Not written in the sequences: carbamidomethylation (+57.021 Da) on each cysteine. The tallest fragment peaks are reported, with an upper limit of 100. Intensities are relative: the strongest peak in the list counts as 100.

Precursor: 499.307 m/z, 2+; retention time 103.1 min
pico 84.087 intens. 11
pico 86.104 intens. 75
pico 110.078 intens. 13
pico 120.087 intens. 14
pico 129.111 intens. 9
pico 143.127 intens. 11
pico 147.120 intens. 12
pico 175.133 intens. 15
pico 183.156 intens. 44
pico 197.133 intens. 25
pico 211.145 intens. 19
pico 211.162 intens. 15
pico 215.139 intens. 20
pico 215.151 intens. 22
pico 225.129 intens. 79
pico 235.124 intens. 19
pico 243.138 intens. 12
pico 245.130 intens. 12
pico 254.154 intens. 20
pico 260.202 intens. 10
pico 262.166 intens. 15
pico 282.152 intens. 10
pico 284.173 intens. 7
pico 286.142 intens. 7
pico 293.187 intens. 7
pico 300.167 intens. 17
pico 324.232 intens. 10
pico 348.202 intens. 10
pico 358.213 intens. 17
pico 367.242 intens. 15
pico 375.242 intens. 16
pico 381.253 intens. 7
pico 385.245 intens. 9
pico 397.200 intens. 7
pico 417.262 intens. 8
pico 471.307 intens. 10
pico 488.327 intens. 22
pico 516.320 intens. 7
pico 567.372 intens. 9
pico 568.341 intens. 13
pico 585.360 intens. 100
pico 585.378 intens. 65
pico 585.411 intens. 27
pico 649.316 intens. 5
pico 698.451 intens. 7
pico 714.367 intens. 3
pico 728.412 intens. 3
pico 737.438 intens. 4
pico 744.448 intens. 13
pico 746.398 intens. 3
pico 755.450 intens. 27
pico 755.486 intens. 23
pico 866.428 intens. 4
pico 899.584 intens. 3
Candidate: ELGIPILSR
Estimated confidence: 99%
Theoretical neutral mass: 996.5968 Da
Matched intensity: 37%
Backbone bonds with an ion: 5 of 8
Protein's organism: Helicobacter pylori
Precursor neutral mass: 996.599 Da
Order not shown by the fragments: E1-L2, L7-R9
What each peak is: y(3) 375.242, y(4) 488.327, y(5) 585.378, y(5)^2+ 293.187, y(6) 698.451, y(7) 755.486, b(2) 243.138, b(3) 300.167, y(2)-NH3 245.130, y(3)-NH3 358.213, y(4)-NH3 471.307, y(5)-H2O 567.372, y(5)-NH3 568.341, b(2)-H2O 225.129, b(3)-H2O 282.152, a(2) 215.139, int(IPI) 324.232, int(LGIP) 381.253

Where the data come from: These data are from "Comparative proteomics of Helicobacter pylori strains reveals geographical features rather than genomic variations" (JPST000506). Experimental condition: organism: Helicobacter pylori. The sample was digested using trypsin.